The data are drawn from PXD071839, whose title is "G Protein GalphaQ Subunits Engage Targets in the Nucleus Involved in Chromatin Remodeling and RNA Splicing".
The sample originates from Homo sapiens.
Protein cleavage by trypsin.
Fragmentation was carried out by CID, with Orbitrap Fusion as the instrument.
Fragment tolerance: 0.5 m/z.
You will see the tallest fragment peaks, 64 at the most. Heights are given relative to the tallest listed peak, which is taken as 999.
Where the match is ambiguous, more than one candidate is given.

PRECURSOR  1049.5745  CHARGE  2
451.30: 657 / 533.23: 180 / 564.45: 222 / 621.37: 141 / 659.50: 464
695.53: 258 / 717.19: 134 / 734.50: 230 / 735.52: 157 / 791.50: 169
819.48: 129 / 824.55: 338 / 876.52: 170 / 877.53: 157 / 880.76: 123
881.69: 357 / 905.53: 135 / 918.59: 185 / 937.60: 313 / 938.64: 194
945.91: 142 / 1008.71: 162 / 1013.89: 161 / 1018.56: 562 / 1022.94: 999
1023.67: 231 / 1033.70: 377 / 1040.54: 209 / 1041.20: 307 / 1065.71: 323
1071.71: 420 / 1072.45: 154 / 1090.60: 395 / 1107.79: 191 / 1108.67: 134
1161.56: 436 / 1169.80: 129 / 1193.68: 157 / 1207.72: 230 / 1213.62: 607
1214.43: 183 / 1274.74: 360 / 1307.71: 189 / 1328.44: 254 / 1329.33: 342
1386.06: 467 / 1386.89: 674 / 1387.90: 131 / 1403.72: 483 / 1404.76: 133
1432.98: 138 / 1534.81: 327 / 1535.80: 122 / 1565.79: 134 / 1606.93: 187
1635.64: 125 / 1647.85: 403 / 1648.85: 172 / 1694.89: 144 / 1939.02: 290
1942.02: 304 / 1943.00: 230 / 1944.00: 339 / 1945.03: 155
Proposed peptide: [+304.2071]-VEEENQGALEMIK[+304.2071]
Conf.: 0.99
Other contenders: n/a
Elemental formula: C78[13C]14H154N18[15N]4O30S
Calculated mass: 2097.1273 Da
Precursor error: +3.4 ppm
Bond coverage: 11 of 12
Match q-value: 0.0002
Order not shown by the fragments: none
Peak assignments: 451.30 = y1; 564.45 = y2; 695.53 = y3; 824.55 = y4; 937.60 = y5; 1008.71 = y6; 1065.71 = y7; 1193.68 = y8; 1307.71 = y9; 1565.79 = y11; 1694.89 = y12; 791.50 = b4; 905.53 = b5; 1033.70 = b6; 1090.60 = b7; 1161.56 = b8; 1274.74 = b9; 1403.72 = b10; 1534.81 = b11; 1647.85 = b12; 1040.54 = prec-H2O 2+; 938.64 = y5 M+1; 1404.76 = b10 M+1; 1535.80 = b11 M+1; 1648.85 = b12 M+1